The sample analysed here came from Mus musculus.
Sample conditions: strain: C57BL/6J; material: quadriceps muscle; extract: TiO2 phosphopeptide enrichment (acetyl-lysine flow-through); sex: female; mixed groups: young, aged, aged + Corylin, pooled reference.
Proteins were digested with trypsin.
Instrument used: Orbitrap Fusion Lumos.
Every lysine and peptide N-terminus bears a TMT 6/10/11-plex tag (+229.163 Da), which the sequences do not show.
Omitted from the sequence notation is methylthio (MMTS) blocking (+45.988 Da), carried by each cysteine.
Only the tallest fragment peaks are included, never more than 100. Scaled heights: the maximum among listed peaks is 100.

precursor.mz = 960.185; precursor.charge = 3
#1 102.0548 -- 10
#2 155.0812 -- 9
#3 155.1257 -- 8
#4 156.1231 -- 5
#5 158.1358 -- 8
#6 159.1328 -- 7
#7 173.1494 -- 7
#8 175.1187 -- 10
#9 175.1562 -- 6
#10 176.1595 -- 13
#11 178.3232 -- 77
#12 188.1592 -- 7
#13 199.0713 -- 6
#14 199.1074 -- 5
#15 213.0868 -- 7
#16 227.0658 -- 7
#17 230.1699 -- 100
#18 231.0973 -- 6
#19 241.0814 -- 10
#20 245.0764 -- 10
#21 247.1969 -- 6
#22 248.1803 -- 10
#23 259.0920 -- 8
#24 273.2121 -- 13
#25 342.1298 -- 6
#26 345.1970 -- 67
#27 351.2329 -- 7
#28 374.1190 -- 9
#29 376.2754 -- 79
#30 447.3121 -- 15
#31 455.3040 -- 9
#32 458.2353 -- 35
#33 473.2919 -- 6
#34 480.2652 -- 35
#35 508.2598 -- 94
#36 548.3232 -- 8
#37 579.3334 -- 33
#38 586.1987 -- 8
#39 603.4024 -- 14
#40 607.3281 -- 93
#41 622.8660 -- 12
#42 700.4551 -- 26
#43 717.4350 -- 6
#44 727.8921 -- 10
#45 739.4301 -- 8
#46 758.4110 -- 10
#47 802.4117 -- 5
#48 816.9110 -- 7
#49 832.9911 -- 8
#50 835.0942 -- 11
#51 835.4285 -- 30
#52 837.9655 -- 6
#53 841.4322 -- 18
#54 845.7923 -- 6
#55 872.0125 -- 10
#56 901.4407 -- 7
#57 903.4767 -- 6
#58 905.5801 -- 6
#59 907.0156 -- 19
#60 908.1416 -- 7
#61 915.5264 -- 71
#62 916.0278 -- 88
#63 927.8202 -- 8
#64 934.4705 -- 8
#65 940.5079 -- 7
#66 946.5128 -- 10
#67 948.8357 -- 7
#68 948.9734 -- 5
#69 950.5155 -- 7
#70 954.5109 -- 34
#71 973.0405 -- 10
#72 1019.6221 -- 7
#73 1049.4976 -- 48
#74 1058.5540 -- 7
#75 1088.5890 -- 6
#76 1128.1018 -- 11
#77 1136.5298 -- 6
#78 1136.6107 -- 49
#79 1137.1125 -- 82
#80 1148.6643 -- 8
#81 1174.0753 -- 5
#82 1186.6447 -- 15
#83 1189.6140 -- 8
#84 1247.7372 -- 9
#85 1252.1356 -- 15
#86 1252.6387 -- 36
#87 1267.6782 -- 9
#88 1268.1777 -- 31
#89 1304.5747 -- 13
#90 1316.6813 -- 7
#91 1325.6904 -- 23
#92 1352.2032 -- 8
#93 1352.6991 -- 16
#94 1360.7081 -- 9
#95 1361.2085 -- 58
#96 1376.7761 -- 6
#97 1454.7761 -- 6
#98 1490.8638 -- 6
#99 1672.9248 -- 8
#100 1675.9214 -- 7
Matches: {"DYVPTEDSPRLEVENKGDK": "high, 99%"}
Monoisotopic mass: 2877.5329 Da
Cleavages seen: 13 of 18
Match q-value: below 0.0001
Organism: Mus musculus
Peaks accounted for: 102.0548 (Imm-E), 230.1699 (intact tag), 345.1970 (b1), 376.2754 (y1), 473.2919 (y2-H2O), 480.2652 (a2), 508.2598 (b2), 548.3232 (y3), 579.3334 (a3), 607.3281 (b3), 872.0125 (y11++), 905.5801 (y4), 907.0156 (y12-NH3++), 915.5264 (y12++), 916.0278 (y12++ isotope), 934.4705 (b6), 954.5109 (parent-NH3+++), 973.0405 (y13++), 1019.6221 (y5), 1049.4976 (b7), 1128.1018 (y16-NH3++), 1136.5298 (b8), 1136.6107 (y16++), 1137.1125 (y16++ isotope), 1148.6643 (y6), 1247.7372 (y7), 1252.1356 (b18++), 1252.6387 (b18++ isotope), 1267.6782 (y18++), 1376.7761 (y8)